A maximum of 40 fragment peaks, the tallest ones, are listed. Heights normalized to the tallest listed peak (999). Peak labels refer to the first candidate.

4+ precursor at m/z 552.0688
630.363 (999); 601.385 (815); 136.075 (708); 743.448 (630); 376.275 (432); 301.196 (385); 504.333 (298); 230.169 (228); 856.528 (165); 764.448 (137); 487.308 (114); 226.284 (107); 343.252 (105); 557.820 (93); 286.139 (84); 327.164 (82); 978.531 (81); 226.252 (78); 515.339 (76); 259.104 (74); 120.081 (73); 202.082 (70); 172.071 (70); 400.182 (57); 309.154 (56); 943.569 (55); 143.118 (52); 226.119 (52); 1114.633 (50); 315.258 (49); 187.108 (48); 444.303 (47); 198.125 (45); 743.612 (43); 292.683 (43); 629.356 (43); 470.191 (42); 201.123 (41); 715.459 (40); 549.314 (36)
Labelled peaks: 376.28 = y1; 504.33 = y2; 601.39 = y3; 301.20 = y3++; 764.45 = y4; 978.53 = y6; 343.25 = b1; 444.30 = b2; 515.34 = b3; 630.36 = b4; 743.45 = b5; 856.53 = b6; 943.57 = b7; 1114.63 = b9; 487.31 = y2-NH3; 292.68 = y3-NH3++; 315.26 = a1; 172.07 = internal NG; 198.13 = internal PQ-CO; 201.12 = internal LS; 202.08 = internal SN; 226.12 = internal PQ; 259.10 = internal SNG; 286.14 = internal GID; 400.18 = internal NGID; 136.08 = imm. Y; 230.17 = intact tag
Hits:
1) [TMT6plex]-ITADLLSNGIDVYPQK[TMT6plex] - 0.99
Elemental formula: C94[13C]8H167N21[15N]2O30; Calculated monoisotopic mass: 2204.2458 Da; Mass error: +0.1 ppm; Matched intensity: 88%; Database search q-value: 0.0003; From protein: Septin-9 (SEPTIN9, Q9UHD8); Species: Homo sapiens; Observed mass: 2204.246 Da

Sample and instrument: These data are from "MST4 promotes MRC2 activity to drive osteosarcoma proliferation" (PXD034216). The specimen is from Homo sapiens. Sample conditions: strain: SaOS-2; material: osteosarcoma cells; tmt mix: MST4 overexpression and empty vector control, three replicates each. The proteins had been digested by trypsin. Instrument used: Orbitrap Fusion. Fragmentation used: HCD.